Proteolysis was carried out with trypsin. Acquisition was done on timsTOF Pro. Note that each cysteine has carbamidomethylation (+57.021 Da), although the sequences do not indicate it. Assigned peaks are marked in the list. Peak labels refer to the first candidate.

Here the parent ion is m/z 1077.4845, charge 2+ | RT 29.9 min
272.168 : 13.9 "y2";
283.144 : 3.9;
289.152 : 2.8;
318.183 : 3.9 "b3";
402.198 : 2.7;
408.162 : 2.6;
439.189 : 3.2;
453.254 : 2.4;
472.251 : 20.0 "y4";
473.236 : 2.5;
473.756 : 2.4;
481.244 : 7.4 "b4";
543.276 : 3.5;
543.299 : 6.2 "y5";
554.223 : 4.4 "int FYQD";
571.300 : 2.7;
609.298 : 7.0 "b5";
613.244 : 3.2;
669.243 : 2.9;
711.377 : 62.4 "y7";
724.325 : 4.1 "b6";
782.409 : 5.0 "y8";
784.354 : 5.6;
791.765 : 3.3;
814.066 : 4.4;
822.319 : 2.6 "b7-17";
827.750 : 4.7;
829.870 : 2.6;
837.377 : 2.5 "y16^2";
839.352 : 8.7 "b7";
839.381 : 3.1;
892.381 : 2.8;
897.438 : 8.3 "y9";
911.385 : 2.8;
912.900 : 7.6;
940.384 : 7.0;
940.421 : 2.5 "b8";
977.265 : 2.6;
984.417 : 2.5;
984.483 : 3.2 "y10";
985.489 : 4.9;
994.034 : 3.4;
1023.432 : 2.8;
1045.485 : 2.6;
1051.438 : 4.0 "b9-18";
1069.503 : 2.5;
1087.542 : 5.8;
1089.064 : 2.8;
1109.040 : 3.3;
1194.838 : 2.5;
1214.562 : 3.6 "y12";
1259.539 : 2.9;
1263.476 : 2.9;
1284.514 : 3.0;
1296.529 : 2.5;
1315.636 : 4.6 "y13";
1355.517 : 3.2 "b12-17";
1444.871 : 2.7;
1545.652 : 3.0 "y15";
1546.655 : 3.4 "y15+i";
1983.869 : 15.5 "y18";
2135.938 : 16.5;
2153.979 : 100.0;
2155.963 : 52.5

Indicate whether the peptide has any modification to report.
Yes, specifically deamidation on Q9.

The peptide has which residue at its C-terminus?
R, that is, arginine.

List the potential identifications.
AVFYQDDTQ[Deamidated]TSDAPAAAEPR
Confidence: near certain, 98%
Not ruled out: -

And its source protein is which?
OstA-like protein (CCNA_03715, A0A0H3CDU2), residues 167 to 186.

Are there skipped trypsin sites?
None were missed.

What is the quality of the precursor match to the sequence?
Using the theoretical m/z of 1077.4847, one obtains an error of -0.2 ppm.

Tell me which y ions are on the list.
y2, y4, y5, y7, y8, y9, y10, y12, y13, y15, y16 and y18.